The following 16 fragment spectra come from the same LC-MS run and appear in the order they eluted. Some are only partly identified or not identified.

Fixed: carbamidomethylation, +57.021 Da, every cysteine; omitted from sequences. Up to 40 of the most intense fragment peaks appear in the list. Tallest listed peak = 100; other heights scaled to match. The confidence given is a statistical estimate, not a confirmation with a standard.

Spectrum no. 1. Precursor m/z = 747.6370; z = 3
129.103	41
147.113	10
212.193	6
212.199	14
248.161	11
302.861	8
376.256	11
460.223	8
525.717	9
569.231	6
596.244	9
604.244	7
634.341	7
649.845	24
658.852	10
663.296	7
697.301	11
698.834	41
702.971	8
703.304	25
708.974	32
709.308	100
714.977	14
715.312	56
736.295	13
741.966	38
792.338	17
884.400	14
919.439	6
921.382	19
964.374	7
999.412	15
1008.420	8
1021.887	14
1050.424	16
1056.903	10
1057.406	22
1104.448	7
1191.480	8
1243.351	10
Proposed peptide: KADSSSSEEESSSS[+79.9663]EEEKTK
How sure: uncertain, 60%
Competing matches: KADSSSSEEESSS[+79.9663]SEEEKTK, outside chance, 35%
Peaks accounted for for the leading candidate:
129.103 → y1-H2O
147.113 → y1
248.161 → y2
376.256 → y3
460.223 → y8-H3PO4 2+
525.717 → b10 2+
569.231 → b11 2+
596.244 → y10 2+
634.341 → y5
663.296 → b7
714.977 → parent-H3PO4 3+
741.966 → parent-NH3 3+
792.338 → b8
919.439 → y8-H3PO4
921.382 → b9
999.412 → y8-H2O
1050.424 → b10
1056.903 → y19 2+
1057.406 → y19 2+ isotope
1104.448 → y9
1191.480 → y10

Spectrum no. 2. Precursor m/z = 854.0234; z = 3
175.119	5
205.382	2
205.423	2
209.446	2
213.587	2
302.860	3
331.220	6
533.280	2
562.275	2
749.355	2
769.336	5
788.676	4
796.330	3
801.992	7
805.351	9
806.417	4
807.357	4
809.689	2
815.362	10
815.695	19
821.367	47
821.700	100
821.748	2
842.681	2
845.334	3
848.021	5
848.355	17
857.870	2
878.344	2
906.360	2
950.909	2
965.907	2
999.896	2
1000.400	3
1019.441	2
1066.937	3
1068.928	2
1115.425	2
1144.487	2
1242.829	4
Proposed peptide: VGPGNHGTEGS[+79.9663]GGERHSDTDSDRR
How sure: uncertain, 50%
Competing matches: VGPGNHGTEGSGGERHS[+79.9663]DTDSDRR, outside chance, 35%
Peaks accounted for for the leading candidate:
175.119 → y1
331.220 → y2
533.280 → y4
562.275 → b6
749.355 → y6
796.330 → b16-H2O 2+
801.992 → y22 3+
807.357 → y15-H3PO4 2+
821.367 → parent-H3PO4 3+
821.700 → parent-H3PO4 3+ isotope
848.021 → parent-H2O 3+
848.355 → parent-NH3 3+
906.360 → b18 2+
950.909 → y18-H3PO4 2+
999.896 → y18 2+
1000.400 → y18 2+ isotope
1019.441 → y19-H3PO4 2+
1115.425 → b22 2+
1144.487 → b23-H3PO4 2+

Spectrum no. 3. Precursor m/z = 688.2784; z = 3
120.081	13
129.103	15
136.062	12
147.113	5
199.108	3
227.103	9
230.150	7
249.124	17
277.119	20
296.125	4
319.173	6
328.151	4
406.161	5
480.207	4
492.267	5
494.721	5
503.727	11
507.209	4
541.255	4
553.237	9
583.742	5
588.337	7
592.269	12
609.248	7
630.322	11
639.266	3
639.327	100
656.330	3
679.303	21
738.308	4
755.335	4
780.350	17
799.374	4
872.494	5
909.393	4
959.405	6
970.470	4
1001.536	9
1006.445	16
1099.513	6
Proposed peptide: TKS[+79.9663]WGEQCPETSGTDSGR
How sure: probable, 85%
Competing matches: T[+79.9663]KSWGEQCPETSGTDSGR, outside chance, 5%
Peaks accounted for for the leading candidate:
230.150 → b2
319.173 → y3
328.151 → int. PET
480.207 → b8-H3PO4 2+
494.721 → y10-H2O 2+
503.727 → y10 2+
583.742 → y11 2+
592.269 → y6
679.303 → y7
780.350 → y8
799.374 → b7-H3PO4
909.393 → y9
959.405 → b8-H3PO4
1006.445 → y10

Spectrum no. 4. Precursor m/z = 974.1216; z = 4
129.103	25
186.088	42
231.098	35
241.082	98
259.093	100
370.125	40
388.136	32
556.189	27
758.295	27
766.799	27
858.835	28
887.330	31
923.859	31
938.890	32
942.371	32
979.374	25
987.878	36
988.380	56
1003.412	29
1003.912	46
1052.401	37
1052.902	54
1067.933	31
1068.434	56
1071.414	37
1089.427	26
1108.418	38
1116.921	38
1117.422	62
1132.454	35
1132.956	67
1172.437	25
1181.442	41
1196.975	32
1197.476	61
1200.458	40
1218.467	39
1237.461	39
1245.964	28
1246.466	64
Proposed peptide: EEEGEKEEEEGQEEEEEEDEGAKSDQAEEGGS[+79.9663]EK
How sure: uncertain, 55%
Competing matches: EEEGEKEEEEGQEEEEEEDEGAKS[+79.9663]DQAEEGGSEK, outside chance, 35%
Peaks accounted for for the leading candidate:
129.103 → y1-H2O
186.088 → int. GQ
231.098 → a2
241.082 → b2-H2O
259.093 → b2
370.125 → b3-H2O
388.136 → b3
556.189 → b5-H2O
766.799 → b13 2+
858.835 → y16 2+
887.330 → b15-NH3 2+
938.890 → y18-H3PO4 2+
942.371 → b8-H2O
979.374 → y18-NH3 2+
987.878 → y18 2+
988.380 → y18 2+ isotope
1003.412 → y19-H3PO4 2+
1003.912 → y19-H3PO4 2+ isotope
1052.401 → y19 2+
1052.902 → y19 2+ isotope
1067.933 → y20-H3PO4 2+
1068.434 → y20-H3PO4 2+ isotope
1071.414 → b9-H2O
1089.427 → b9
1108.418 → y20-NH3 2+
1116.921 → y20 2+
1117.422 → y20 2+ isotope
1132.454 → y21-H3PO4 2+
1132.956 → y21-H3PO4 2+ isotope
1172.437 → y21-H2O 2+
1181.442 → y21 2+
1196.975 → y22-H3PO4 2+
1197.476 → y22-H3PO4 2+ isotope
1200.458 → b10-H2O
1218.467 → b10
1237.461 → y22-NH3 2+
1245.964 → y22 2+
1246.466 → y22 2+ isotope

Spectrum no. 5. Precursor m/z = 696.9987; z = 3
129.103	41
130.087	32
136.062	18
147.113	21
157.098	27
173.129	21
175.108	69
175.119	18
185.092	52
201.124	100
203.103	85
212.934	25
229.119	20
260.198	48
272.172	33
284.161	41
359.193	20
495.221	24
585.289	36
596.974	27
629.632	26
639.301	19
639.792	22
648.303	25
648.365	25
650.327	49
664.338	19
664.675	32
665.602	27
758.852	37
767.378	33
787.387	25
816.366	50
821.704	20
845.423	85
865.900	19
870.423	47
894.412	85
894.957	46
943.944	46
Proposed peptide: TTVGVDGSLYKT[+79.9663]HPQYSR
How sure: probable, 95%
Peaks accounted for:
129.103 → int. VG-CO
157.098 → int. VG
173.129 → int. TV-CO
175.108 → a2
175.119 → y1
185.092 → b2-H2O
201.124 → int. TV
203.103 → b2
284.161 → b3-H2O
359.193 → b4
629.632 → y16 3+
650.327 → y5
664.338 → parent-H3PO4 3+
664.675 → parent-H3PO4 3+ isotope
758.852 → y12 2+
767.378 → y13-H3PO4 2+
787.387 → y6
816.366 → y13 2+
845.423 → y15-H3PO4 2+
865.900 → y14 2+
870.423 → y7-H3PO4
894.412 → y15 2+
894.957 → y16-H3PO4 2+
943.944 → y16 2+

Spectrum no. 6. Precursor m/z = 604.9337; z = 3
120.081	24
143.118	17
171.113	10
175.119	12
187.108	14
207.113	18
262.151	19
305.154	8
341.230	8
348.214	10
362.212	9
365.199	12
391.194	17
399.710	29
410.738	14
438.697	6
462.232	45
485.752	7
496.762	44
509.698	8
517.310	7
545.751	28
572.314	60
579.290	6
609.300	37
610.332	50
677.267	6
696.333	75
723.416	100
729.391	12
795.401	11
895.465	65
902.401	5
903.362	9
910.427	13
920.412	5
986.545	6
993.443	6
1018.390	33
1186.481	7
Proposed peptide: AVTHTS[+79.9663]PEDVSFAESR
How sure: favoured, 75%
Competing matches: AVTHT[+79.9663]SPEDVSFAESR, outside chance, 10%; AVT[+79.9663]HTSPEDVSFAESR, outside chance, 10%
Peaks accounted for for the leading candidate:
120.081 → imm F
143.118 → a2
171.113 → b2
175.119 → y1
187.108 → int. VS
262.151 → y2
305.154 → y5 2+
391.194 → y3
462.232 → y4
509.698 → b9 2+
579.290 → b6-H3PO4
609.300 → y5
677.267 → b6
696.333 → y6
795.401 → y7
903.362 → b8
910.427 → y8
920.412 → b9-H3PO4
1018.390 → b9
1186.481 → b11-H2O

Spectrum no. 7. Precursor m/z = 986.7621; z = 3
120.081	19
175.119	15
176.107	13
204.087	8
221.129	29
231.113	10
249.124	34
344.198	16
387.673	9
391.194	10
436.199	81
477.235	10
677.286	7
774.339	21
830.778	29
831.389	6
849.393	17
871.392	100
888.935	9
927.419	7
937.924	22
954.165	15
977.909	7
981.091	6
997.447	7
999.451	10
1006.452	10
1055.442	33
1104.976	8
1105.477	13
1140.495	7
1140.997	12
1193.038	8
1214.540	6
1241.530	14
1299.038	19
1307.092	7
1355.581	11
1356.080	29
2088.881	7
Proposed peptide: FTIDSDAVSASS[+79.9663]PEKESQQPPGGGDTDR
How sure: favoured, 75%
Competing matches: FTIDSDAVSAS[+79.9663]SPEKESQQPPGGGDTDR, outside chance, 20%
Peaks accounted for for the leading candidate:
120.081 → imm F
175.119 → y1
221.129 → a2
231.113 → b2-H2O
249.124 → b2
344.198 → b3-H2O
387.673 → y8 2+
391.194 → y3
436.199 → y9 2+
477.235 → b4
677.286 → y7
774.339 → y8
831.389 → b8-H2O
849.393 → b8
871.392 → y9
927.419 → y18-H3PO4 2+
981.091 → parent-NH3 3+
999.451 → y10
1006.452 → y20-H3PO4 2+
1055.442 → y20 2+
1104.976 → y21 2+
1105.477 → y21 2+ isotope
1140.495 → y22 2+
1140.997 → y22 2+ isotope
1214.540 → y12
1241.530 → y24 2+
1299.038 → y25 2+
1355.581 → y26 2+
1356.080 → y26 2+ isotope

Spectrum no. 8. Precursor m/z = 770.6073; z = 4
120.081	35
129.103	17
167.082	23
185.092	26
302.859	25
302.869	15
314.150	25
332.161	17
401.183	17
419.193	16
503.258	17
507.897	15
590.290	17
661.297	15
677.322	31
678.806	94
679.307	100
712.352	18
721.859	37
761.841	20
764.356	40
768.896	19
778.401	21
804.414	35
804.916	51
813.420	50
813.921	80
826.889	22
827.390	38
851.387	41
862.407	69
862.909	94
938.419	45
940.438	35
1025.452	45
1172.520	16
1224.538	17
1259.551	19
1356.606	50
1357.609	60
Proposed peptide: SS[+79.9663]PKEELHPAAPSQLAPSFSSSSSSSSGPR
How sure: uncertain, 55%
Competing matches: S[+79.9663]SPKEELHPAAPSQLAPSFSSSSSSSSGPR, outside chance, 30%
Peaks accounted for for the leading candidate:
120.081 → imm F
167.082 → int. PS-H2O
185.092 → int. PS
314.150 → int. PSF-H2O
332.161 → int. PSF
419.193 → int. PSFS
503.258 → y5
590.290 → y6
677.322 → y7
678.806 → y14 2+
679.307 → y14 2+ isotope
761.841 → b14-NH3 2+
764.356 → y8
813.420 → b16-H3PO4 2+
813.921 → b16-H3PO4 2+ isotope
826.889 → b15 2+
827.390 → b15 2+ isotope
851.387 → y9
862.407 → b16 2+
862.909 → b16 2+ isotope
938.419 → y10
1025.452 → y11
1172.520 → y12
1259.551 → y13
1356.606 → y14
1357.609 → y14 isotope

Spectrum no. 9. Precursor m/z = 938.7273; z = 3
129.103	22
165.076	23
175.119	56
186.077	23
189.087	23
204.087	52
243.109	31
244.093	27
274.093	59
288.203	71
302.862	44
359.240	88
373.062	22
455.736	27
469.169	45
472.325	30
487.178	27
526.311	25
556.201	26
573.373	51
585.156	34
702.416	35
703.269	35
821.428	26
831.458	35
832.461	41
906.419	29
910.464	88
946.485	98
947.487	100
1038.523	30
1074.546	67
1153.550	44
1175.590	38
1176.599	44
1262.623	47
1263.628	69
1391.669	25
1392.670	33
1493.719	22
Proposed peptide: SSS[+79.9663]NESFSSNQSTESTQDEETLALR
How sure: uncertain, 40%
Competing matches: SS[+79.9663]SNESFSSNQSTESTQDEETLALR, outside chance, 35%; S[+79.9663]SSNESFSSNQSTESTQDEETLALR, outside chance, 15%
Peaks accounted for for the leading candidate:
175.119 → y1
189.087 → int. ST
243.109 → int. NQ
244.093 → b3-H3PO4
288.203 → y2
359.240 → y3
472.325 → y4
487.178 → b5-H3PO4
573.373 → y5
585.156 → b5
702.416 → y6
831.458 → y7
946.485 → y8
947.487 → y8 isotope
1074.546 → y9
1175.590 → y10
1176.599 → y10 isotope
1262.623 → y11
1263.628 → y11 isotope
1391.669 → y12
1392.670 → y12 isotope

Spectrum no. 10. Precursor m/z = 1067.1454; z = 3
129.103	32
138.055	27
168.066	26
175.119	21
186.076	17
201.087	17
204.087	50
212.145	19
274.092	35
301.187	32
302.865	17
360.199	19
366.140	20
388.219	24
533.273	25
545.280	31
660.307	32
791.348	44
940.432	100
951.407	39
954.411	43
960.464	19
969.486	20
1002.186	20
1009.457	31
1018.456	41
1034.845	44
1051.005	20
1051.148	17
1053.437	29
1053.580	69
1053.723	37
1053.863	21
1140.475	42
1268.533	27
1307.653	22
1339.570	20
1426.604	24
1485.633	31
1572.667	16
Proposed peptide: T[+79.9663]TTKPFISITAQSSTESAQDAYMDGQGQR
How sure: outside chance, 30%
Competing matches: TTTKPFIS[+79.9663]ITAQSSTESAQDAYMDGQGQR, outside chance, 20%; TT[+79.9663]TKPFISITAQSSTESAQDAYMDGQGQR, outside chance, 15%; TTT[+79.9663]KPFISITAQSSTESAQDAYMDGQGQR, outside chance, 15%
Peaks accounted for for the leading candidate:
175.119 → y1
360.199 → y3
545.280 → y5
660.307 → y6
791.348 → y7
954.411 → y8
1140.475 → y10
1268.533 → y11
1339.570 → y12
1426.604 → y13

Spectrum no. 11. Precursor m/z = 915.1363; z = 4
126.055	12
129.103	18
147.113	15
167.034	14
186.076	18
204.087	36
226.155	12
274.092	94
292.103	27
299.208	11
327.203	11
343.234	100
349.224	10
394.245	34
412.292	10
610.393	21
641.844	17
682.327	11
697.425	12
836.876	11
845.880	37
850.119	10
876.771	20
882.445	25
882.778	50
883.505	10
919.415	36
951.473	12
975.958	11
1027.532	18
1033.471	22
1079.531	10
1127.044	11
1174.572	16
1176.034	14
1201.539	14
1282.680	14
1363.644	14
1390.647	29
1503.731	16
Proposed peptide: KPAT[+79.9663]PAEDDEDDDIDLFGSDNEEEDKEAAQLR
How sure: uncertain, 60%
Peaks accounted for:
226.155 → b2
836.876 → y15-H2O 2+
845.880 → y15 2+
919.415 → y16 2+
975.958 → y17 2+
1033.471 → y18 2+

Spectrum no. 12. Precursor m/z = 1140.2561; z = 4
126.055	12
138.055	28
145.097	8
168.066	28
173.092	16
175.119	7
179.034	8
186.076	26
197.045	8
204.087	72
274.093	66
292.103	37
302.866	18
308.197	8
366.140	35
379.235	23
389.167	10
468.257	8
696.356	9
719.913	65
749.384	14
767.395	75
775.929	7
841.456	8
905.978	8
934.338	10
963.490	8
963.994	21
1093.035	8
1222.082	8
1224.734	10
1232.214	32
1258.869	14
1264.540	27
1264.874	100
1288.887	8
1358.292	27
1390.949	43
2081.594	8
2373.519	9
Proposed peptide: TASEPPLAPPVS[+79.9663]EEEDEEEEEEEDENEPPPVIAPRPEHTK
How sure: uncertain, 60%
Peaks accounted for:
145.097 → a2
173.092 → b2
308.197 → int. PPL
379.235 → int. PPLA
389.167 → b4
468.257 → y8 2+
696.356 → b7
719.913 → y13 2+
749.384 → b8-H2O
767.395 → b8
841.456 → y15 2+
905.978 → y16 2+
963.490 → y17 2+
1264.540 → y32 3+
1264.874 → y32 3+ isotope

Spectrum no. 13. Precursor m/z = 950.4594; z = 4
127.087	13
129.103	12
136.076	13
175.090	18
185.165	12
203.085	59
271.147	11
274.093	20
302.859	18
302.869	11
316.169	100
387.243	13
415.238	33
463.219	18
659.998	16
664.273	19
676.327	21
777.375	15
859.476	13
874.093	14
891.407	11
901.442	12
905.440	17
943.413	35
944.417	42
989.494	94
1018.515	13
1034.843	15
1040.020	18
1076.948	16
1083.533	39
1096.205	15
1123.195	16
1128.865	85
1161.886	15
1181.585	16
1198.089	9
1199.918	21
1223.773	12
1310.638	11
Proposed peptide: AMIVPSS[+79.9663]PSKTPEEVSTPAEEEKLYLQTPTSSER
How sure: uncertain, 50%
Competing matches: AMIVPSSPSKT[+79.9663]PEEVSTPAEEEKLYLQTPTSSER, outside chance, 20%; AMIVPSSPS[+79.9663]KTPEEVSTPAEEEKLYLQTPTSSER, outside chance, 10%; AMIVPS[+79.9663]SPSKTPEEVSTPAEEEKLYLQTPTSSER, outside chance, 10%
Peaks accounted for for the leading candidate:
136.076 → imm Y
175.090 → a2
203.085 → b2
316.169 → b3
387.243 → a4
415.238 → b4
659.998 → y17 3+
664.273 → int. PSS[+79.9663]PSK
676.327 → y6
777.375 → y7
874.093 → y23 3+
905.440 → y8
989.494 → y17 2+
1018.515 → y9
1040.020 → y18 2+
1083.533 → y19 2+
1128.865 → y30 3+
1161.886 → y31 3+
1181.585 → y10
1310.638 → y23 2+

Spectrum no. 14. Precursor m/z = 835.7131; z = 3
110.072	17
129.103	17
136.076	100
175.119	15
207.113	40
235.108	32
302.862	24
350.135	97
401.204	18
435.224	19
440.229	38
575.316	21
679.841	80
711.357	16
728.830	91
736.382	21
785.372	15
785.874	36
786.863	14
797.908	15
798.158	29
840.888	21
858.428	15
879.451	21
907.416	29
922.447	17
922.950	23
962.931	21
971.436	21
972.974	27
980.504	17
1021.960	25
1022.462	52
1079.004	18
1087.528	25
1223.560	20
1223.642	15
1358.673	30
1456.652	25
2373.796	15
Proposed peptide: YADLTEDQLPSCES[+79.9663]LKDTIAR
How sure: favoured, 75%
Competing matches: YADLTEDQLPS[+79.9663]CESLKDTIAR, outside chance, 15%
Peaks accounted for for the leading candidate:
136.076 → imm Y
175.119 → y1
207.113 → a2
235.108 → b2
350.135 → b3
401.204 → int. ADLT
575.316 → y5
679.841 → y12-H3PO4 2+
728.830 → y12 2+
736.382 → y13-H3PO4 2+
785.372 → y13 2+
840.888 → y14-NH3 2+
922.447 → y16-H3PO4 2+
922.950 → y16-H3PO4 2+ isotope
962.931 → y16-NH3 2+
971.436 → y16 2+
972.974 → y17-H3PO4 2+
1021.960 → y17 2+
1022.462 → y17 2+ isotope
1358.673 → y12-H3PO4
1456.652 → y12

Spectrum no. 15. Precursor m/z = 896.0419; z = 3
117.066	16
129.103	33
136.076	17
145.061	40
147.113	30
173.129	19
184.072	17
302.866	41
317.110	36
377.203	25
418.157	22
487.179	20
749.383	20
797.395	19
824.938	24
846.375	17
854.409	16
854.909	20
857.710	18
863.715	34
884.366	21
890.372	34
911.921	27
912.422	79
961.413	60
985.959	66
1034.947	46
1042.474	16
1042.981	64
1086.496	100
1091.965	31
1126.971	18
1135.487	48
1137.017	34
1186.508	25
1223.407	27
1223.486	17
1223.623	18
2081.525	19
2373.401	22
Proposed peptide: GSGDTSNFDDYEEEDIRVS[+79.9663]ITEK
How sure: probable, 90%
Peaks accounted for:
117.066 → a2
129.103 → y1-H2O
136.076 → imm Y
145.061 → b2
147.113 → y1
184.072 → b3-H2O
317.110 → b4
377.203 → y3
418.157 → b5
487.179 → b6-H2O
854.409 → y14-H3PO4 2+
854.909 → y14-H3PO4 2+ isotope
890.372 → parent-NH3 3+
911.921 → y15-H3PO4 2+
1042.474 → y17-H3PO4 2+

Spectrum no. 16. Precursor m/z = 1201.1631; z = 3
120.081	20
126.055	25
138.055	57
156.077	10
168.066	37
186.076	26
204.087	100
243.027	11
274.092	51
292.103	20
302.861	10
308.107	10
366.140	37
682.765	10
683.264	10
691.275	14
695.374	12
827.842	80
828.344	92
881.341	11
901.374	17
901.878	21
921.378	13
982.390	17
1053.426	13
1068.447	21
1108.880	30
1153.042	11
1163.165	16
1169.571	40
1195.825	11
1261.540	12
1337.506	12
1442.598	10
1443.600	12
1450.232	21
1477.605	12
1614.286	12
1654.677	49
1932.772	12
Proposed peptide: QT[+79.9663]FTGHESDINAICFFPNGNAFATGSDDATCR
How sure: outside chance, 25%
Competing matches: QTFT[+79.9663]GHESDINAICFFPNGNAFATGSDDATCR, outside chance, 20%; QTFTGHES[+79.9663]DINAICFFPNGNAFATGSDDATCR, outside chance, 15%
Peaks accounted for for the leading candidate:
120.081 → imm F
682.765 → b12-NH3 2+
683.264 → b12-NH3 2+ isotope
691.275 → b12 2+
827.842 → b14 2+
828.344 → b14 2+ isotope
881.341 → y8
901.374 → b15 2+
901.878 → b15 2+ isotope
982.390 → y9
1053.426 → y10
1442.598 → y14
1443.600 → y14 isotope
1477.605 → b13-NH3
1654.677 → b14

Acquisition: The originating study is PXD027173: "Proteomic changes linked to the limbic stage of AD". Species of origin: Homo sapiens. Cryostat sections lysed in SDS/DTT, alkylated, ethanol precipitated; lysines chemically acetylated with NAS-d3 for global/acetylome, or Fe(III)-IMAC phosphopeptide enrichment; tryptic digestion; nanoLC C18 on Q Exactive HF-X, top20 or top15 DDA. Enzymatic digestion was performed using trypsin. MS2 fragmentation method: HCD.